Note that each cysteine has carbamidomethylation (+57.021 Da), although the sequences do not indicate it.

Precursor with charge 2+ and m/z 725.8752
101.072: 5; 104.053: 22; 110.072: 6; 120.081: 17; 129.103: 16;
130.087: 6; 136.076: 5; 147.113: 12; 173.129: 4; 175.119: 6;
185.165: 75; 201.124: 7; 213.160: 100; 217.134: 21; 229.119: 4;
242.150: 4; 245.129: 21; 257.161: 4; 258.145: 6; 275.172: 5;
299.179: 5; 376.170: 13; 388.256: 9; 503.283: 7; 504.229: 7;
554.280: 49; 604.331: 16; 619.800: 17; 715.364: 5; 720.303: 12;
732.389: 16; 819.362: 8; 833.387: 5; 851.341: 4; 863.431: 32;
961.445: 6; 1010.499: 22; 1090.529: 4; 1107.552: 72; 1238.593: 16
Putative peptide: LVMPFMQTDLQK
Estimated probability: 99%
Not ruled out: none
Modifications: none | Formula: C65H107N15O18S2 | Calculated monoisotopic mass: 1449.7360 Da | Bonds covered: 10 of 11 | Measured neutral mass: 1449.736 Da | Stretches of unproven order: L1-V2
Fragment assignments:
- 101.072: Imm-Q
- 104.053: Imm-M
- 120.081: Imm-F
- 129.103: y1-H2O
- 130.087: y1-NH3
- 147.113: y1
- 185.165: a2
- 201.124: DL-CO internal
- 213.160: b2
- 217.134: PF-CO internal
- 229.119: DL internal
- 242.150: LQ internal
- 245.129: PF internal
- 257.161: y2-H2O
- 258.145: y2-NH3
- 275.172: y2
- 376.170: MPF internal
- 388.256: y3
- 503.283: y4
- 504.229: PFMQ internal
- 554.280: y9^2
- 604.331: y5
- 619.800: y10^2
- 715.364: y6-NH3
- 720.303: PFMQTD internal
- 732.389: y6
- 863.431: y7
- 1010.499: y8
- 1090.529: y9-NH3
- 1107.552: y9
- 1238.593: y10

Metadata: The sample was prepared from Homo sapiens. Experimental condition: material: bladder tissue; method: LC-MS/MS, Q Exactive HF. The data were collected using HCD fragmentation.